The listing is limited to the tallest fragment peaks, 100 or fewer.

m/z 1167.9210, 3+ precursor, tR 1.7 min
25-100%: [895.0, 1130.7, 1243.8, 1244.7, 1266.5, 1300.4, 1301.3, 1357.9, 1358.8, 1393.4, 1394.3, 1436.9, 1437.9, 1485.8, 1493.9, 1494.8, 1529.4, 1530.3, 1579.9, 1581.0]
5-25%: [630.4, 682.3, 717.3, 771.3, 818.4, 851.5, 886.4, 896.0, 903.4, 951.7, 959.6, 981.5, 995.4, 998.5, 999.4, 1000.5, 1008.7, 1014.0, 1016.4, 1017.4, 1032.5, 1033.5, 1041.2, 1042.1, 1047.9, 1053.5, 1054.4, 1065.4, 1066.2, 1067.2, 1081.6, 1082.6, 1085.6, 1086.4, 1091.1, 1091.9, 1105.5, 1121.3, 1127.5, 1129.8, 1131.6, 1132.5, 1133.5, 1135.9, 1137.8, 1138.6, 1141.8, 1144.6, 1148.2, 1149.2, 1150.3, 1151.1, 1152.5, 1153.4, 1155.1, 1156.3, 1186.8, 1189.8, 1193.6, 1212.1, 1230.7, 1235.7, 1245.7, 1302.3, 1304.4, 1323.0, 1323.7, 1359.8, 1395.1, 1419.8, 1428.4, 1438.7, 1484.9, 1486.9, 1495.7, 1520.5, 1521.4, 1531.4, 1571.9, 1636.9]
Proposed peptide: TEITANSADINIEDLISQEDVVVTLSHQGYVK
Confidence in the match: 99%
Precursor mass error: -3.2 ppm
Matched intensity: 38%
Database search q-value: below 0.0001
Neutral mass: 3500.741 Da
Ions assigned:
- b6, 630.4
- b7, 717.3
- b8-17, 771.3
- y7, 818.4
- y15^2, 851.5
- y16^2, 895.0
- b9, 903.4
- y17^2, 951.7
- b10-18, 998.5
- b10, 1016.4
- y9, 1032.5
- y9 M+1, 1033.5
- y21^2, 1186.8
- y11, 1230.7
- b23^2, 1235.7
- y22^2, 1243.8
- y23^2, 1300.4
- y24^2, 1357.9
- y25^2, 1393.4
- y26^2, 1436.9
- y27^2, 1493.9
- y28^2, 1529.4
- y29^2, 1579.9

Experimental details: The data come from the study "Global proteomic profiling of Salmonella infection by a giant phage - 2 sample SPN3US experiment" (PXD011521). Peptides were generated by digestion with trypsin. Instrument: LTQ Orbitrap Velos. The fragment scans are low resolution (about ±0.5 m/z).